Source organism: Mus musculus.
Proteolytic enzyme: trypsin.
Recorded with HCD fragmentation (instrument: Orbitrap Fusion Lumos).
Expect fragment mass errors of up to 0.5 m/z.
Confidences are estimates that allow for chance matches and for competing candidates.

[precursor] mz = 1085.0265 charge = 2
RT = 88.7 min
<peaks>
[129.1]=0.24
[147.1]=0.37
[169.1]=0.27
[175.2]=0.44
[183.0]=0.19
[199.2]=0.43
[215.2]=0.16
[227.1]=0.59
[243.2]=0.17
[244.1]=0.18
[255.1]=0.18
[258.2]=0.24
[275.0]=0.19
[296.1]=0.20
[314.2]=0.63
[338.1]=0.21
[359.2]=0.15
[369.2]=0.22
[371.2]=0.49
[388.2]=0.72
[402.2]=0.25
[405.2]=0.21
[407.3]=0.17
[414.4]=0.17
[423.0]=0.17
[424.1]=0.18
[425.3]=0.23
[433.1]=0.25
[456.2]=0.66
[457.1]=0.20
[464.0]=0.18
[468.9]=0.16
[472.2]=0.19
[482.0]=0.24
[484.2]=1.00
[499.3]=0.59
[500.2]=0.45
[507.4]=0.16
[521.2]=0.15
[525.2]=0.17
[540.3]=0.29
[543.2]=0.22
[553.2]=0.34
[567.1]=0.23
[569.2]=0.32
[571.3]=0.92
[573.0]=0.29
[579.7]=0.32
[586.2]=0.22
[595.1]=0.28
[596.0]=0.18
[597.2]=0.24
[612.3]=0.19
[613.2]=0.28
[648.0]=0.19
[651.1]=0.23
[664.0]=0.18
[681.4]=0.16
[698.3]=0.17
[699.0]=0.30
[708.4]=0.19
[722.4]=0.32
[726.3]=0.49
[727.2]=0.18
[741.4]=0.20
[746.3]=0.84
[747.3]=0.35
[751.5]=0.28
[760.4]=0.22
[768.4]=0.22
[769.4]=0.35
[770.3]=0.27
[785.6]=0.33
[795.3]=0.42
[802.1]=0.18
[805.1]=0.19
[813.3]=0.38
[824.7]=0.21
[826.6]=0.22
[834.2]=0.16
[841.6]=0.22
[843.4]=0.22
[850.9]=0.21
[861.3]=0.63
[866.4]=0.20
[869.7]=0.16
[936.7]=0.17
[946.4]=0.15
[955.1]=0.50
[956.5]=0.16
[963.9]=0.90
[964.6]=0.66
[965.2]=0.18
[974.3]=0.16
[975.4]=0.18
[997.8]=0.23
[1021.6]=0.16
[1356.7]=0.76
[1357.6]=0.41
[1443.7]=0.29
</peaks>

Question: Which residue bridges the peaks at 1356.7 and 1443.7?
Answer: They sit 87.0 apart, and that matches serine (S) (residue mass 87.0).

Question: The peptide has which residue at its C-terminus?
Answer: Arginine, symbol R.

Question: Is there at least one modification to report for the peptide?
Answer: Yes, the following: carbamidomethylation on C15.

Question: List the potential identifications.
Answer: LEPESGLSPTPSLDC(cam)SPNLR
Probability correct: 0.99

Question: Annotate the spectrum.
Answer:
- y1, 175.2
- a2, 215.2
- b2, 243.2
- y3, 402.2
- y4, 499.3
- y10^2, 579.7
- y5, 586.2
- b6-H2O, 595.1
- b6, 613.2
- a7, 698.3
- b7-H2O, 708.4
- y13^2, 722.4
- b7, 726.3
- b7+i, 727.2
- y6, 746.3
- y6+i, 747.3
- b8-H2O, 795.3
- b8, 813.3
- y7-H2O, 843.4
- y16^2, 850.9
- y7, 861.3
- y8-H2O, 956.5
- y18^2, 963.9
- y8, 974.3
- y12, 1356.7
- y12+i, 1357.6
- y13, 1443.7

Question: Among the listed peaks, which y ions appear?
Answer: y1, y3, y4, y5, y6, y7, y8, y10, y12, y13, y16 and y18.

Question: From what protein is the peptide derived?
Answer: 5-cytosine rRNA methyltransferase NSUN4 (Nsun4, Q9CZ57), residues 108 to 127.

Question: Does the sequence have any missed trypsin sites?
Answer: Missed cleavages: none.

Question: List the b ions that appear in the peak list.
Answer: b2, b6, b7 and b8.